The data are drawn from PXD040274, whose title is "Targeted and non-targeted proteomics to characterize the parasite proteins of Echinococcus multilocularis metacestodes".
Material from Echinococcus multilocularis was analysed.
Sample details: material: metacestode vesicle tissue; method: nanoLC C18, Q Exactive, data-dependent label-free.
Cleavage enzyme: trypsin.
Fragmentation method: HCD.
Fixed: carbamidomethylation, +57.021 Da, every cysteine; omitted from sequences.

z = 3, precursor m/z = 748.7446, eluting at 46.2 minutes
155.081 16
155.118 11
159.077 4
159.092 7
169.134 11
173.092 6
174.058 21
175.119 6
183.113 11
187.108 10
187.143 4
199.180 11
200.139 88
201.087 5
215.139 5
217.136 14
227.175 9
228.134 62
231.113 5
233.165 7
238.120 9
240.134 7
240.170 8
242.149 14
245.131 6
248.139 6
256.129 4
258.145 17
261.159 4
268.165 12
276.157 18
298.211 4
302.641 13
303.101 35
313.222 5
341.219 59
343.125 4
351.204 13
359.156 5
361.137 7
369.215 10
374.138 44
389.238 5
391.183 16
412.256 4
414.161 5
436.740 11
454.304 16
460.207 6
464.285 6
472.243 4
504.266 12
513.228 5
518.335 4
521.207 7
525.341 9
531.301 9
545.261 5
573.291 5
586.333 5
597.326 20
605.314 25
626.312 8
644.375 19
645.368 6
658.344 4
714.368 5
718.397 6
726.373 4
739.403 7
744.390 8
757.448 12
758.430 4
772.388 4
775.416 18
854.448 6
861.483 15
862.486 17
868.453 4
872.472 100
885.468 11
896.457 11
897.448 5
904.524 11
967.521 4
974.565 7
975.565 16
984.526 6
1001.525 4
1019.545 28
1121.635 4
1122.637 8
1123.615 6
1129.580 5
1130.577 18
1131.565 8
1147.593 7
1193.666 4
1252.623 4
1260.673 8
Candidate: NILIATGSDVIQFPGITIDEK
Reliability: near certain, 99%
Calculated mass: 2243.2049 Da
Mass error: +3.1 ppm
Share of listed intensity explained: 56%
Bond coverage: 15 of 20
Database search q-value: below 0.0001
Source protein: Dihydrolipoyl dehydrogenase (EmuJ_000870200, A0A068Y997)
Protein positions: 164-184
Species: Echinococcus multilocularis
Fragment ions: 872.47 y8, 200.14 a2, 228.13 b2, 341.22 b3, 1019.55 y9, 605.31 y5, 597.33 internal-PGITID, 775.42 y7, 276.16 y2, 1130.58 y10-NH3, 258.15 y2-H2O, 155.08 internal-PG, 391.18 y3, 454.30 b4, 242.15 internal-IQ, 268.17 internal-PGI, 504.27 y4, 436.74 y8²⁺, 885.47 b9, 199.18 internal-IL-CO, 369.22 internal-PGIT, 227.18 internal-IL, 525.34 b5, 1260.67 y11, 361.14 internal-TGSD, 1147.59 y10, 173.09 internal-AT, 718.40 y6, 984.53 b10, 313.22 a3, 215.14 internal-IT, 1129.58 y10-H2O, 359.16 internal-GSDV, 187.14 internal-IT-CO, 1001.53 y9-H2O, 298.21 internal-LIA, 159.08 internal-TG